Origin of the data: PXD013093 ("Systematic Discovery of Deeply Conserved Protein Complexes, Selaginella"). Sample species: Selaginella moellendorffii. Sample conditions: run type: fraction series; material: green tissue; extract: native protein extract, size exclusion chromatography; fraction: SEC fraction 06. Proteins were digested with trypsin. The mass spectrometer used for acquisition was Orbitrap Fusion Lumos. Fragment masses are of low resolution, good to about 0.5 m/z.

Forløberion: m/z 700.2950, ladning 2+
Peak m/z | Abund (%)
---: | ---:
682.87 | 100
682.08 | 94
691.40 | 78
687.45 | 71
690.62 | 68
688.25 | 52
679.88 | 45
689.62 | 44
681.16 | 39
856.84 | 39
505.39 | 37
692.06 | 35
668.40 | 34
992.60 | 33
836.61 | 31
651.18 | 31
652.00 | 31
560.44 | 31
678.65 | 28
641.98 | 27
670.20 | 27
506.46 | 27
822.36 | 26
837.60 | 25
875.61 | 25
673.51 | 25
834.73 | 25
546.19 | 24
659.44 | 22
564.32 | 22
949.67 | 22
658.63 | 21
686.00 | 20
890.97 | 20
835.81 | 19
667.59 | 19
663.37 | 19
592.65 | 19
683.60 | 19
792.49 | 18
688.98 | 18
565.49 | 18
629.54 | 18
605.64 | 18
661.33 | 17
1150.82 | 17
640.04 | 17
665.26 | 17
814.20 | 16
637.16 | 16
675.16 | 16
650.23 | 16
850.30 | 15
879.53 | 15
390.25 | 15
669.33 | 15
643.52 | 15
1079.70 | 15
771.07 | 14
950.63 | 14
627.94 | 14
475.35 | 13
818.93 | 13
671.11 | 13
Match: ESM(ox)EAM(ox)EGLQSR
How sure: good, 90%
Could also be: none in contention
Mods: oxidation on M3 and oxidation on M6
Chemical formula: C53H90N16O24S2
Calculated mass: 1398.5755 Da
Matched intensity: 19%
Bonds covered: 5 of 11
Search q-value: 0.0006
Fragment assignments: {"y3+": 390.25, "b4-H2O+": 475.35, "y5+": 560.44, "b5+": 564.32, "y10++": 592.65, "y6+": 689.62, "p-H2O++": 691.40, "b7-H2O+": 822.36, "y7+": 836.61, "b8-H2O+": 879.53, "b9-H2O+": 992.60}